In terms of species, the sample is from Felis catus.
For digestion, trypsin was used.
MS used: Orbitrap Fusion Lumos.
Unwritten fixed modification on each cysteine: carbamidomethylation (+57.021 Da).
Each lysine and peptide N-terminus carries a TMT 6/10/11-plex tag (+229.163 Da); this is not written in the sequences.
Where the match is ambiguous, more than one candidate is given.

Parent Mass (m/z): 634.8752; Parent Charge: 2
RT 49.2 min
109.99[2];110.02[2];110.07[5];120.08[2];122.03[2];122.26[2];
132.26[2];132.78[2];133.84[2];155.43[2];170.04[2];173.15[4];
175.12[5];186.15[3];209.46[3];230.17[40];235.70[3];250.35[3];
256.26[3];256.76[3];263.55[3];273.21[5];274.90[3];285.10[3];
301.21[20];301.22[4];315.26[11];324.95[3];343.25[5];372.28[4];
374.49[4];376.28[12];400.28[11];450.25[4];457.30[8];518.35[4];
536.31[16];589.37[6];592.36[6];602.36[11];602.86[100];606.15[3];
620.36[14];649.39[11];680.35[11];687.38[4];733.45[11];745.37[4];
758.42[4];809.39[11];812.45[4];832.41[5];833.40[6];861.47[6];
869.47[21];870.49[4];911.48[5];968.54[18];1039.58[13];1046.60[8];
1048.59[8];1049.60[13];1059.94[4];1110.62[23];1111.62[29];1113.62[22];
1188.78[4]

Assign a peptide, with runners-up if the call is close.
1. AVGYICK: 0.99

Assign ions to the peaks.
- 230.17: intact tag
- 273.21: a1+
- 301.21: b1+
- 372.28: a2+
- 376.28: y1+
- 400.28: b2+
- 457.30: b3+
- 536.31: y2+
- 592.36: a4+
- 620.36: b4+
- 649.39: y3+
- 733.45: b5+
- 812.45: y4+
- 869.47: y5+
- 968.54: y6+

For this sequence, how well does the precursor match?
The mass error is -0.5 ppm, as the calculated m/z is 634.8755.

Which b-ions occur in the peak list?
b1, b2, b3, b4 and b5.

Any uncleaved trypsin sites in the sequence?
No, none.

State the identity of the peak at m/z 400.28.
The ion b2+ accounts for m/z 400.28: the first 2 residues (AV), charge 1+.